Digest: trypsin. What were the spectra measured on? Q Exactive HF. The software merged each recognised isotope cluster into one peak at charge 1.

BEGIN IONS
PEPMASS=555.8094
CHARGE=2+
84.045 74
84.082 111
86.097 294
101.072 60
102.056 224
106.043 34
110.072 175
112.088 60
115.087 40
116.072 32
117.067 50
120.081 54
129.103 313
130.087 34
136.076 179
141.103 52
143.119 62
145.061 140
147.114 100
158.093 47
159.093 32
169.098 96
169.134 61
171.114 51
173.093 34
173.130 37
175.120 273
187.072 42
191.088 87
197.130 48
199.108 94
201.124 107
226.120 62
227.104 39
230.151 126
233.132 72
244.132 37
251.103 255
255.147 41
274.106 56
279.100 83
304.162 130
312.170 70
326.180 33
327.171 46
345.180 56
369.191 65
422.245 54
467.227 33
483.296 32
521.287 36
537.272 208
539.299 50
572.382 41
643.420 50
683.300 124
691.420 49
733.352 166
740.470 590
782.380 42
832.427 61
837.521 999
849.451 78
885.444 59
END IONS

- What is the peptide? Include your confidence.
  1. SGEPPAGVLGVK | very high

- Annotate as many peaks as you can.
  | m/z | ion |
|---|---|
| 837.521 | y9 |
| 740.470 | y8 |
| 129.103 | y1-H2O |
| 86.097 | Imm-L/I |
| 102.056 | Imm-E |
| 145.061 | b2 |
| 84.082 | Imm-K-NH3 |
| 147.114 | y1 |
| 84.045 | Imm-E-H2O |
| 226.120 | internal-PAG |
| 274.106 | b3 |
| 422.245 | internal-PPAGV |
| 643.420 | y7 |
| 117.067 | a2 |
| 572.382 | y6 |
| 130.087 | y1-NH3 |

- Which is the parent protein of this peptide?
  3-oxoacyl-[acyl-carrier-protein] reductase FabG1 (fabG6, A0ABY3YVC2), residues 35 to 46.

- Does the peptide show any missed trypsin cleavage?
  No, none.

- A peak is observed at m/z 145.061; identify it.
  Assignment for m/z 145.061: b2, i.e. the first 2 residues (SG), charge 1+.

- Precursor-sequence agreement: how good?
  The computed m/z is 555.8113; the error is therefore -3.4 ppm.